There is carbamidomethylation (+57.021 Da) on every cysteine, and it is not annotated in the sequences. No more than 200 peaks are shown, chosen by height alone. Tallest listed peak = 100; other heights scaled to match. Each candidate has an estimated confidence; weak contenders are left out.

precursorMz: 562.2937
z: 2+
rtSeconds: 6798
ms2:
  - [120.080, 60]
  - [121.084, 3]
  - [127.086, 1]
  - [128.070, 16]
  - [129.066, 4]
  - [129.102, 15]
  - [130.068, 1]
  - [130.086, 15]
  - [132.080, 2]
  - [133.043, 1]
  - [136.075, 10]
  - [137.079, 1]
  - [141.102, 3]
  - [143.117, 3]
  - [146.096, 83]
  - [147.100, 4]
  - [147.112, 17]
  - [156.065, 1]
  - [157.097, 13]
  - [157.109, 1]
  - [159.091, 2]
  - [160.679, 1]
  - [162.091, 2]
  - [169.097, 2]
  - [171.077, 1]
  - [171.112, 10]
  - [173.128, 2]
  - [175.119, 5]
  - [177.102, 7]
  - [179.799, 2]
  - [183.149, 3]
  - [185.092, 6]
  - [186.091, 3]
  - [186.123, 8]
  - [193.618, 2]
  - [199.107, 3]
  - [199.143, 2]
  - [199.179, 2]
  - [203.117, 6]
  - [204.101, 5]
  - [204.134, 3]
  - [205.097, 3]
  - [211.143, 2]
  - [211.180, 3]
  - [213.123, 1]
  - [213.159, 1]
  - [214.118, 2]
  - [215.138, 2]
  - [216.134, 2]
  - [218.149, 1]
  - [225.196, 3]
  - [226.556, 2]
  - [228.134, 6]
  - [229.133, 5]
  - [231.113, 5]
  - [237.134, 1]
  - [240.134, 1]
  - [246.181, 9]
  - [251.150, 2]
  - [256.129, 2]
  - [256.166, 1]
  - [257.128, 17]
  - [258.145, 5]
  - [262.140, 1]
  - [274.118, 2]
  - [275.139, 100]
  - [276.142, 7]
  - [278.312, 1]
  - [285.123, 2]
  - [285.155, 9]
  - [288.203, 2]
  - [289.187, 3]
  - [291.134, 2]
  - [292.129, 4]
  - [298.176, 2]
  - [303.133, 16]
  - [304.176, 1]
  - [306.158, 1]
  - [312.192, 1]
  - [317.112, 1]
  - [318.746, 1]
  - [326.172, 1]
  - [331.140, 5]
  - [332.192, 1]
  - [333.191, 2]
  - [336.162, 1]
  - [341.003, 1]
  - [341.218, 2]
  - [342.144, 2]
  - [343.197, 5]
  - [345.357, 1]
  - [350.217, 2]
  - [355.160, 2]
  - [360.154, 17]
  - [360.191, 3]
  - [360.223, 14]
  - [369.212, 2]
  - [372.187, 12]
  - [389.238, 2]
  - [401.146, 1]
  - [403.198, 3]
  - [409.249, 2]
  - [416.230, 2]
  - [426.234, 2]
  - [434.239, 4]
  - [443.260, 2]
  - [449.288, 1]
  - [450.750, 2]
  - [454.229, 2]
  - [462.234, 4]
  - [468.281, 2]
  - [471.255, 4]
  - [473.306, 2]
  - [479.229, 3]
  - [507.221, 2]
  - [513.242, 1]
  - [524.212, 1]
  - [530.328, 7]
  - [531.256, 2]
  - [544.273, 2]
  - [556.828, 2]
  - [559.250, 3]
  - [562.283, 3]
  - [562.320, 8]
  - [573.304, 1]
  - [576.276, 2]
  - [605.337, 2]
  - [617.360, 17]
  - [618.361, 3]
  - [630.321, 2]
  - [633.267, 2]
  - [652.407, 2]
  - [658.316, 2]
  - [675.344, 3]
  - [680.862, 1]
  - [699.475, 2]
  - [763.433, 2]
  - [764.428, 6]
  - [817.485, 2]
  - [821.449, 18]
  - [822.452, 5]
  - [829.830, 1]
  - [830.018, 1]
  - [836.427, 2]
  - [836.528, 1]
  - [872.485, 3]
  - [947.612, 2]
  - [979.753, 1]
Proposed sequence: (+26.02)-EFGFSGLNVK - 0.90
Modified residues: an acetaldehyde adduct on the N-terminus
Precursor mass error: +1.7 ppm
Explained intensity: 55%
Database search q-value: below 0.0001
Residues whose order the peaks leave open: none
Ions assigned: 120.080 Imm-F | 121.084 Imm-F 13C | 128.070 a1 | 129.102 y1-H2O | 130.086 y1-NH3 | 143.117 internal GL-CO | 147.112 y1 | 156.065 b1 | 171.112 internal GL | 177.102 internal FG-CO | 186.123 internal NV-CO | 205.097 internal FG | 214.118 internal NV | 228.134 internal LN | 240.134 internal SGL-H2O | 246.181 y2 | 258.145 internal SGL | 274.118 internal GFS-H2O | 275.139 a2 | 276.142 a2 13C | 285.123 b2-H2O | 285.155 internal GLN | 292.129 internal GFS | 303.133 b2 | 342.144 b3-H2O | 343.197 y3-NH3 | 360.154 b3 | 360.223 y3 | 372.187 internal SGLN | 473.306 y4 | 479.229 a4 | 507.221 b4 | 530.328 y5 | 617.360 y6 | 618.361 y6 13C | 633.267 b6-H2O | 764.428 y7 | 821.449 y8 | 822.452 y8 13C

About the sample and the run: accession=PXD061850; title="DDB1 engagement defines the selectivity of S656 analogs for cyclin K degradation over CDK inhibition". The sample derives from Homo sapiens. The sample: strain: OCI-AML5; material: cells. The protease here was trypsin. Acquisition details: instrument Q Exactive HF, fragmentation HCD.